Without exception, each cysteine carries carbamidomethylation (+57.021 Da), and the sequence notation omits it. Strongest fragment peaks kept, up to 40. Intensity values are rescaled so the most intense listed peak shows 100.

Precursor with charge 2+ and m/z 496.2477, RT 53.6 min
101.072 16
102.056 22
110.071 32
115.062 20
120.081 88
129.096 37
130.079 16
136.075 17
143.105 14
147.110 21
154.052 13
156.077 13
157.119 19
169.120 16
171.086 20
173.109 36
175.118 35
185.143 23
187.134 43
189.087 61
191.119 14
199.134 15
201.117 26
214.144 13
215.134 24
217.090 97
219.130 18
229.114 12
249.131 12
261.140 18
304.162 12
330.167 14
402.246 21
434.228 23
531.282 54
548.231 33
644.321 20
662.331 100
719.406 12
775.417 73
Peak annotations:
E immonium	102.056
y1	175.118
a2	189.087
b3	330.167
y3	402.246
y4	531.282
y5-H2O	644.321
y5	662.331
y6	775.417
Sequence: SEIMELNR, high, 99%
Modified residues: none | Calculated monoisotopic mass: 990.4804 Da | Mass error: +0.4 ppm | Explained intensity: 34% | Backbone bonds with an ion: 5 of 7 | Taxon: Homo sapiens | Precursor neutral mass: 990.481 Da | Order not fixed by the main ion series: S1-E2, L6-N7

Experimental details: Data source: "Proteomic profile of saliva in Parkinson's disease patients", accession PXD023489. Sample species: Homo sapiens. The study asks whether the salivary proteome differs between Parkinson's disease patients and age- and sex-matched healthy controls, as a potential source of biomarkers. Saliva from 24 patients and 15 controls was analysed by label-free LC-MS/MS, and upstream regulators were predicted. The sample: material: saliva. Enzyme used for proteolysis: trypsin. The mass spectrometer was Q Exactive.